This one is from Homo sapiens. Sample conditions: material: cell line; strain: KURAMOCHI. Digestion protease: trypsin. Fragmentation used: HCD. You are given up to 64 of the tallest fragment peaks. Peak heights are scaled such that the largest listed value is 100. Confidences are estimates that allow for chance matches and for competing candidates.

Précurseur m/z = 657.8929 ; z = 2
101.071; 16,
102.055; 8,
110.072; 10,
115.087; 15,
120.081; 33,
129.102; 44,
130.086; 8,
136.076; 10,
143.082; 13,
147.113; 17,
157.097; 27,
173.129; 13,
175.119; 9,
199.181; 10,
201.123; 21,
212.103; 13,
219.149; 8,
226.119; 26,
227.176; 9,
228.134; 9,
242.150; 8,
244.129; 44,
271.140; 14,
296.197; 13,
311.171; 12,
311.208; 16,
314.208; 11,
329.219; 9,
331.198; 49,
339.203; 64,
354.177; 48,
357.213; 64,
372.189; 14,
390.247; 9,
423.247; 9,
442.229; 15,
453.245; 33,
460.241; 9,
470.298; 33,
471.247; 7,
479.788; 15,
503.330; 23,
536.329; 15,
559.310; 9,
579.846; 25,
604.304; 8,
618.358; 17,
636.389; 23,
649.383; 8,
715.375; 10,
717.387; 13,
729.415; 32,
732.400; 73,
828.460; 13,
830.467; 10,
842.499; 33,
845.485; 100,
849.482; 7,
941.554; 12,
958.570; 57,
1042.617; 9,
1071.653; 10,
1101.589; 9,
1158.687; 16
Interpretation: (+43.01)-LSLLLNDISRK
How sure: 99%
Modifications: carbamylation on the N-terminus
Elemental formula: C57H103N17O18
Calculated mass: 1313.7667 Da
Intensity explained: 61%
Bond coverage: 9 of 10
Protein match: Pachytene checkpoint protein 2 homolog (TRIP13, Q15645)
Protein positions: 369-379
Identified fragments: y7 (845.485) | y6 (732.400) | b3-H2O (339.203) | b3 (357.213) | y8 (958.570) | b2 (244.129) | a1 (129.102) | b4 (470.298) | b1 (157.097) | b2-H2O (226.119) | y10(2+) (579.846) | y4 (503.330) | int. SL (201.123) | y1 (147.113) | y5 (618.358) | y10 (1158.687) | y9(2+) (536.329) | y8(2+) (479.788) | y7-NH3 (828.460) | int. SL-CO (173.129) | int. SLL-H2O (296.197) | int. SLL (314.208) | int. LL-CO (199.181) | y6-NH3 (715.375) | y9 (1071.653) | y3 (390.247) | a3 (329.219) | int. LL (227.176) | y7(2+) (423.247) | int. LN (228.134) | y1-NH3 (130.086) | precursor-NH3(2+) (649.383)